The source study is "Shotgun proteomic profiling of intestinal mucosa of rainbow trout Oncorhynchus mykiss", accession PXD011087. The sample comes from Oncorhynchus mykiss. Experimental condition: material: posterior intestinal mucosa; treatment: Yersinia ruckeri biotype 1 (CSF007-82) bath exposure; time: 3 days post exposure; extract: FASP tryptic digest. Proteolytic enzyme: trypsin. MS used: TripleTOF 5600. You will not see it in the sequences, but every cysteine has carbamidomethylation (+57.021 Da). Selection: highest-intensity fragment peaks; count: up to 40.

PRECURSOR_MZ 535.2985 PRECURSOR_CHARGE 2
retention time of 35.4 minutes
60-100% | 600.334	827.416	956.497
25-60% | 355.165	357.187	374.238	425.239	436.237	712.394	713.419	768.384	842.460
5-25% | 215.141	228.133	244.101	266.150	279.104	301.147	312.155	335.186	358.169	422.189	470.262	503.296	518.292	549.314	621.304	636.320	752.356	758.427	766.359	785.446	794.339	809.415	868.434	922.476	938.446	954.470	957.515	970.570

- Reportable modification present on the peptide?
  No, nothing to report.

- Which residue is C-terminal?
  K (lysine).

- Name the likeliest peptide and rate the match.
  INELPEGAVK
Certainty: confident, 99%
Runners-up: none in contention

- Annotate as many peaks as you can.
  228.133 is b2, 374.238 is y4, 470.262 is b4, 600.334 is y6, 713.419 is y7, 842.460 is y8, 956.497 is y9

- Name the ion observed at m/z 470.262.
  Ion b4 is the peak at m/z 470.262: the first 4 residues (INEL), charge 1+.

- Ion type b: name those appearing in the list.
  b2 and b4.

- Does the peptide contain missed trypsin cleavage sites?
  Count: 0.